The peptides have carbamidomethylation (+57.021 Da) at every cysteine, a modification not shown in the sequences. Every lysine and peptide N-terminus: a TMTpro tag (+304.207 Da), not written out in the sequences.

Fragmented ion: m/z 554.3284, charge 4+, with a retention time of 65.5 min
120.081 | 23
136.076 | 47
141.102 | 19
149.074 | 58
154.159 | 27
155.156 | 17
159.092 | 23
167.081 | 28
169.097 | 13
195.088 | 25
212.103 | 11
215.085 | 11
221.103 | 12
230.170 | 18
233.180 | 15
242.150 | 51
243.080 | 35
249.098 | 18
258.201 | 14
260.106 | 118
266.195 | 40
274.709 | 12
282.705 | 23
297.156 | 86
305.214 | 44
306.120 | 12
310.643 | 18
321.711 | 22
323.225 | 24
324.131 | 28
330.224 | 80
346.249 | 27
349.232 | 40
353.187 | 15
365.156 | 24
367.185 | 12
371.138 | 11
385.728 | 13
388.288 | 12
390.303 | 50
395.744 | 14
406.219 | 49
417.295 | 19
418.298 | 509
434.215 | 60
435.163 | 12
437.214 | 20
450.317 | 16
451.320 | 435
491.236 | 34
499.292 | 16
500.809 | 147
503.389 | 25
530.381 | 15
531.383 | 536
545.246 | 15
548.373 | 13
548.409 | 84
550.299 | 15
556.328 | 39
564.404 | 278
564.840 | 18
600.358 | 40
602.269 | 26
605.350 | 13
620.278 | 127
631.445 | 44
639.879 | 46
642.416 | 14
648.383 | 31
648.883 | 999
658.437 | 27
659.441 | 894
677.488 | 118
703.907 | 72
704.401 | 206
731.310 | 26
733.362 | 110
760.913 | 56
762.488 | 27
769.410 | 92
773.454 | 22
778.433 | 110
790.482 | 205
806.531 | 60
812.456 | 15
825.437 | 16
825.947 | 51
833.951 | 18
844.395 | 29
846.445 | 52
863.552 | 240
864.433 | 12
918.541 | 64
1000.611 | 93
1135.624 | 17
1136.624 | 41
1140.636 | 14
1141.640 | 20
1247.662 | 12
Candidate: LLQMQPAQHGEIIK
Posterior probability: 0.99
Mods: only the fixed ones
Elemental formula: C87[13C]14H170N22[15N]4O26S
Mass error: -0.3 ppm
Cleavages seen: 13 of 13
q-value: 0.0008
From protein: AP-3 complex subunit beta-2 (Ap3b2, Q9JME5)
Position in protein: 473-486
Organism: Mus musculus
Order not shown by the fragments: none
Fragment matches: 141.102: int(PA-CO), 169.097: int(PA), 195.088: int(HG), 242.150: int(LQ), 260.106: int(QM), 282.705: y2^2, 297.156: int(QPA), 305.214: cleaved tag, 306.120: int(HGE-H2O), 324.131: int(HGE), 390.303: a1, 418.298: b1, 434.215: int(PAQH), 437.214: int(HGEI), 451.320: y1, 491.236: int(PAQHG), 500.809: y6^2, 503.389: a2, 531.383: b2, 556.328: y7-NH3^2, 564.404: y2, 564.840: y7^2, 600.358: y8^2, 620.278: int(PAQHGE), 631.445: a3, 639.879: y9-H2O^2, 642.416: b3-NH3, 648.883: y9^2, 659.441: b3, 677.488: y3, 703.907: y10-H2O^2, 704.401: y10-NH3^2, 762.488: a4, 769.410: b11^2, 773.454: b4-NH3, 778.433: y11^2, 790.482: b4, 806.531: y4, 825.947: b12^2, 833.951: y12-NH3^2, 863.552: y5, 918.541: b5, 1000.611: y6

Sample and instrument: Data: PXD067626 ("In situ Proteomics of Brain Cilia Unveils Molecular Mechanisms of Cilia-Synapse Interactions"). Sampled organism(s): Mus musculus. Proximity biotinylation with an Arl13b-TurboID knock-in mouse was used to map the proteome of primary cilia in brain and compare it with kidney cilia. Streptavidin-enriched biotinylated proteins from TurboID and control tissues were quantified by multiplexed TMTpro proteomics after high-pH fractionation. The sample: extract: streptavidin-enriched biotinylated proteins; fraction: fraction 9. Digest: trypsin. The fragments were produced by HCD.